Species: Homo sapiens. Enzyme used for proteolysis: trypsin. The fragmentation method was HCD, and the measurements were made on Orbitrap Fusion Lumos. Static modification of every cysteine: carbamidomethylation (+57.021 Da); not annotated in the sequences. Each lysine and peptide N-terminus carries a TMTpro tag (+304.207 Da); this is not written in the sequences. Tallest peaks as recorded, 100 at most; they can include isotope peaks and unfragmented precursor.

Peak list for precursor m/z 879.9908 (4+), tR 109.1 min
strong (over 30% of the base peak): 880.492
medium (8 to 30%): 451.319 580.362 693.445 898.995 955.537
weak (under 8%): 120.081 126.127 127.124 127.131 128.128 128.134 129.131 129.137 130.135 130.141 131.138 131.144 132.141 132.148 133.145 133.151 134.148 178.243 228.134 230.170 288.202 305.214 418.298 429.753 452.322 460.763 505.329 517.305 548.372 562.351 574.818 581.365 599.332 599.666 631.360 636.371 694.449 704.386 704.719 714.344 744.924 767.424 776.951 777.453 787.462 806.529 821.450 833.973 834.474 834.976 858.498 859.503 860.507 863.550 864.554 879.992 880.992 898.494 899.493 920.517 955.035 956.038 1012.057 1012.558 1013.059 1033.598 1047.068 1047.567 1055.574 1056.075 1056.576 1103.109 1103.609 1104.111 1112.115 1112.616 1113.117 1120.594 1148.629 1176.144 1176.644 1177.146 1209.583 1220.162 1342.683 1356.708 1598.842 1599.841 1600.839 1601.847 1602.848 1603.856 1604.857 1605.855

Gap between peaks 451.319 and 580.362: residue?
Gap: 129.043 | Match: glutamate (E) | Residue mass: 129.043

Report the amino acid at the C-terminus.
Lysine, written K.

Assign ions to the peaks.
451.319 y1 +K | 580.362 y2 +E | 693.445 y3 +L | 806.529 y4 +L | 863.550 y5 +G | 418.298 b1 +L | 505.329 b2 +S | 562.351 b3 +G | 787.462 b5 +PQ | 858.498 b6 +A | 1120.594 b8 +FD | 776.951 b9²⁺ +K | 833.973 b10²⁺ +N | 898.494 b11²⁺ +E | 955.035 b12²⁺ +I | 1012.057 b13²⁺ +N | 1055.574 b14²⁺ +S | 1112.115 b15²⁺ +L | 1176.144 b16²⁺ +Q | 1047.068 b14-NH3²⁺ | 1103.109 b15-H2O²⁺ | 1103.609 b15-NH3²⁺ | 879.992 precursor⁴⁺ | 228.134 int. IN | 120.081 Imm-F | 305.214 cleaved tag | 126.127 reporter | 127.124 reporter | 127.131 reporter | 128.128 reporter | 128.134 reporter | 129.131 reporter | 129.137 reporter | 130.135 reporter | 130.141 reporter | 131.138 reporter | 131.144 reporter | 132.141 reporter | 132.148 reporter | 133.145 reporter | 133.151 reporter | 134.148 reporter | 452.322 y1 isotope | 581.365 y2 isotope | 694.449 y3 isotope | 777.453 b9²⁺ isotope | 834.474 b10²⁺ isotope | 834.976 b10²⁺ 2nd isotope | 859.503 b6 isotope | 860.507 b6 2nd isotope | 864.554 y5 isotope | 898.995 b11²⁺ isotope | 899.493 b11²⁺ 2nd isotope | 955.537 b12²⁺ isotope | 956.038 b12²⁺ 2nd isotope | 1012.558 b13²⁺ isotope | 1013.059 b13²⁺ 2nd isotope | 1047.567 b14-NH3²⁺ isotope | 1056.075 b14²⁺ isotope | 1056.576 b14²⁺ 2nd isotope | 1104.111 b15-NH3²⁺ isotope | 1112.616 b15²⁺ isotope | 1113.117 b15²⁺ 2nd isotope | 1176.644 b16²⁺ isotope | 1177.146 b16²⁺ 2nd isotope

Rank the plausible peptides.
* LSGPQAFDKNEINSLQSSEGLLEK	confident

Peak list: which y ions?
y1, y2, y3, y4 and y5.

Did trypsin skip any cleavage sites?
The chain stayed uncut after K9, which makes 1.

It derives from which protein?
Mediator of RNA polymerase II transcription subunit 17 (MED17, Q9NVC6), residues 407 to 430.

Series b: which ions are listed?
b1, b2, b3, b5, b6, b8, b9, b10, b11, b12, b13, b14, b15 and b16.